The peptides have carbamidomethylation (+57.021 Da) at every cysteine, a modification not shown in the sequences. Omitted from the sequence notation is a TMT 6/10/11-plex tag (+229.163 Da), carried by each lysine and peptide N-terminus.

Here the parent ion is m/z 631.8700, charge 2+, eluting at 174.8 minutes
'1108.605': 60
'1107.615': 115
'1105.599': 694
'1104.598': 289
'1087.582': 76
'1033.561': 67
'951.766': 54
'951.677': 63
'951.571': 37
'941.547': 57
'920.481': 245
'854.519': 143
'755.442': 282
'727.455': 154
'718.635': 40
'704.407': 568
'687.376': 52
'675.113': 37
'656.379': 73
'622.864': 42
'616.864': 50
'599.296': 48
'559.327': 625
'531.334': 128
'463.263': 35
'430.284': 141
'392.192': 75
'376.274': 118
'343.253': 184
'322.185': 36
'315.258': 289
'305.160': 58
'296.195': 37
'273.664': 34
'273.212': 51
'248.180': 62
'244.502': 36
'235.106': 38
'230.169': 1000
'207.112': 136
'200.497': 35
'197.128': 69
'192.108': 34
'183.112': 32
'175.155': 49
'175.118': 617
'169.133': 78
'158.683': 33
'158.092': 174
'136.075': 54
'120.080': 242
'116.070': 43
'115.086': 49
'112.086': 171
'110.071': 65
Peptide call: ISEPVVSFR, probability 99%
Mods: only the fixed ones; Molecular formula: C55[13C]4H96N13[15N]O16; Monoisotopic mass: 1261.7233 Da; Mass error: +1.7 ppm; Intensity explained: 71%; Protein match: Elongation factor Tu, chloroplastic (CHLRE_12g516200v5, A8JHX9); Location: 559-567; Taxon: Chlamydomonas reinhardtii; Order not shown by the fragments: none
Annotated peaks: {"175.12": "y1", "322.19": "y2", "704.41": "y6", "920.48": "y8", "343.25": "b1", "430.28": "b2", "559.33": "b3", "656.38": "b4", "755.44": "b5", "854.52": "b6", "941.55": "b7", "158.09": "y1-NH3", "305.16": "y2-NH3", "392.19": "y3-NH3", "687.38": "y6-NH3", "315.26": "a1", "531.33": "a3", "727.46": "a5", "622.86": "p-H2O^2", "169.13": "internal-PV-CO", "197.13": "internal-PV", "207.11": "internal-SF-CO", "235.11": "internal-SF", "296.20": "internal-PVV", "112.09": "imm(R-NH3)", "120.08": "imm(F)", "230.17": "whole tag"}

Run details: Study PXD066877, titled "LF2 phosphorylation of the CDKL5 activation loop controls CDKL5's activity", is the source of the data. Source organism: Chlamydomonas reinhardtii. Experimental condition: method: TMT 6-plex, Q Exactive Plus. Peptides were produced with trypsin as the protease. Fragmentation by HCD.